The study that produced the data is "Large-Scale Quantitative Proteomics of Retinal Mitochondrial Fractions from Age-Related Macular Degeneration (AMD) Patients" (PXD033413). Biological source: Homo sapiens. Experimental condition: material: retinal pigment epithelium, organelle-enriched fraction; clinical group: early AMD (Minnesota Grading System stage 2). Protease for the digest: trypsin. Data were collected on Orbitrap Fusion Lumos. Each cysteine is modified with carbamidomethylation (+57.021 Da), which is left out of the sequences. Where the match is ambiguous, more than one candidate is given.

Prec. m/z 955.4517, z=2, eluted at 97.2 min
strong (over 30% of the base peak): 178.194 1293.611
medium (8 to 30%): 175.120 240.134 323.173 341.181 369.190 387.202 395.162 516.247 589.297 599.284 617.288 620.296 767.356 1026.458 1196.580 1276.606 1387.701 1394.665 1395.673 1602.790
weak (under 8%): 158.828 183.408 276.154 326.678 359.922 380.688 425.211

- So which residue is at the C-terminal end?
  K = lysine.

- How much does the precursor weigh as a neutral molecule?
  Using (m/z − 1.00728) × 2, the mass is 1908.889 Da.

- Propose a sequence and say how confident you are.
  1. [-17.0265]-QKFETPGIMQFTNEEK	secure, 99%

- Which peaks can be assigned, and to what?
  240.134: b2; 276.154: y2; 369.190: b3-H2O; 387.202: b3; 516.247: b4; 589.297: a5; 599.284: b5-H2O; 617.288: b5; 620.296: y5; 767.356: y6; 1026.458: y8; 1196.580: y10; 1276.606: y11-NH3; 1293.611: y11; 1394.665: y12; 1395.673: y12 M+1

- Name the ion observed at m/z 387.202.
  The ion b3 gives the peak at m/z 387.202; it corresponds to the first 3 residues (QKF), charge 1+.

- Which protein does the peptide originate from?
  2-oxoglutarate dehydrogenase complex component E1 (OGDH, Q02218), residues 236 to 251.